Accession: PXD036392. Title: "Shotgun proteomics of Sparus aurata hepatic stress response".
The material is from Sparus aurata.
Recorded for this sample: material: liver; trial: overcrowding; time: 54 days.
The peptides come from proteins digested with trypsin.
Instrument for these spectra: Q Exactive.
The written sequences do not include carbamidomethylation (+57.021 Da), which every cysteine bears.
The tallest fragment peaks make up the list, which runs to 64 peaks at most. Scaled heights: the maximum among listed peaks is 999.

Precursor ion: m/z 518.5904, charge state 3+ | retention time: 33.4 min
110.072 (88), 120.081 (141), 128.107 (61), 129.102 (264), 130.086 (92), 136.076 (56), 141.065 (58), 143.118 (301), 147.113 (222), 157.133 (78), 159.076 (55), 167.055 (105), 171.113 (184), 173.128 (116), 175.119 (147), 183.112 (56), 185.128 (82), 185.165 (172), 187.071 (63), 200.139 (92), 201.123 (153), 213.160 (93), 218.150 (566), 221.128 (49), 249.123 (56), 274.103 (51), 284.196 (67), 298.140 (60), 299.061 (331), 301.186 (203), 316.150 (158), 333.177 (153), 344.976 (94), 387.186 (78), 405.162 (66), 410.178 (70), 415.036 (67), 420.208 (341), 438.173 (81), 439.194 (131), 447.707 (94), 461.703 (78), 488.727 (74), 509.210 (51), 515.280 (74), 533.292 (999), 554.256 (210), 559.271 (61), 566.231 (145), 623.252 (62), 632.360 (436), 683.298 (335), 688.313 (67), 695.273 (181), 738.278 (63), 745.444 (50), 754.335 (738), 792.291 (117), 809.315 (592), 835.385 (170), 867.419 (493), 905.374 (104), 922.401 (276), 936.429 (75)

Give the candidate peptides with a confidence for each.
ADNHQENLVLSDAK - 99%

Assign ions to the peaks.
110.072: immonium H, 129.102: y1-H2O, 130.086: y1-NH3, 147.113: y1, 159.076: a2, 185.165: int LV-CO, 187.071: b2, 200.139: y2-H2O, 201.123: y2-NH3, 213.160: int LV, 218.150: y2, 274.103: int SDA, 316.150: y3-NH3, 333.177: y3, 387.186: int LSDA, 405.162: b7²⁺, 410.178: a4, 420.208: y4, 438.173: b4, 461.703: b8²⁺, 509.210: int NHQE, 515.280: y5-H2O, 533.292: y5, 559.271: b10-NH3²⁺, 566.231: b5, 632.360: y6, 695.273: b6, 745.444: y7, 792.291: b7-NH3, 809.315: b7, 905.374: b8-NH3, 922.401: b8

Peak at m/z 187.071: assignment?
Identity of m/z 187.071: b2 - the first 2 residues (AD), charge 1+.

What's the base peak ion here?
m/z 533.292 is labelled y5, which refers to the last 5 residues (LSDAK), charge 1+.

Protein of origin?
Endoplasmic reticulum resident protein 27 (erp27, A0A671YHN1), residues 95 to 108.

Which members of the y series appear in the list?
y1, y2, y3, y4, y5, y6 and y7.